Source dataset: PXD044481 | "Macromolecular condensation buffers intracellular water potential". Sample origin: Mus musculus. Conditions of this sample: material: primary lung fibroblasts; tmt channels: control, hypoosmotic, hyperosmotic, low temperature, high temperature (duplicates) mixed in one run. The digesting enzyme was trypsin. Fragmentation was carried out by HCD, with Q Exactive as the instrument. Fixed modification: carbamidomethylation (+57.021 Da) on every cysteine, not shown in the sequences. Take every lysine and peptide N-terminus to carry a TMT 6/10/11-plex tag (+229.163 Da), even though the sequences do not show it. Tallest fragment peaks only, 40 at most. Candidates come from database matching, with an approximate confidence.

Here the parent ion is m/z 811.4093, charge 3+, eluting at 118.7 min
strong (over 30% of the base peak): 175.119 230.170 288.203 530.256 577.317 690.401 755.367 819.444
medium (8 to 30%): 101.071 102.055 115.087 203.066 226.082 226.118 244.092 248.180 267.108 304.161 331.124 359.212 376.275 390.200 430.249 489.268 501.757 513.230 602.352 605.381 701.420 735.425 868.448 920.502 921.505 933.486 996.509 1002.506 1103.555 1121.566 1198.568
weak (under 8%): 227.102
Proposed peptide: EAFLENSTLSDQLPQPEER
Confidence: very high
Elemental formula: C102[13C]4H167N26[15N]O38 | Monoisotopic mass: 2431.2070 Da | Matched intensity: 78% | Bonds covered: 14 of 18 | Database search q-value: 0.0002 | Observed mass: 2431.206 Da | Residues the ladder does not order: S7-T8, S10-D11, P14-Q15, P16-E17
Explained peaks:
| m/z | ion |
|---|---|
| 175.119 | y1 |
| 304.161 | y2 |
| 530.256 | y4 |
| 755.367 | y6 |
| 868.448 | y7 |
| 996.509 | y8 |
| 1198.568 | y10 |
| 359.212 | b1 |
| 430.249 | b2 |
| 577.317 | b3 |
| 690.401 | b4 |
| 819.444 | b5 |
| 933.486 | b6 |
| 1121.566 | b8 |
| 513.230 | y4-NH3 |
| 1002.506 | b7-H2O |
| 1103.555 | b8-H2O |
| 203.066 | internal-SD |
| 226.082 | internal-EN-H2O |
| 226.118 | internal-PQ |
| 227.102 | internal-PE |
| 244.092 | internal-EN |
| 331.124 | internal-ENS |
| 390.200 | internal-FLE |
| 101.071 | immonium Q |
| 102.055 | immonium E |
| 230.170 | cleaved tag |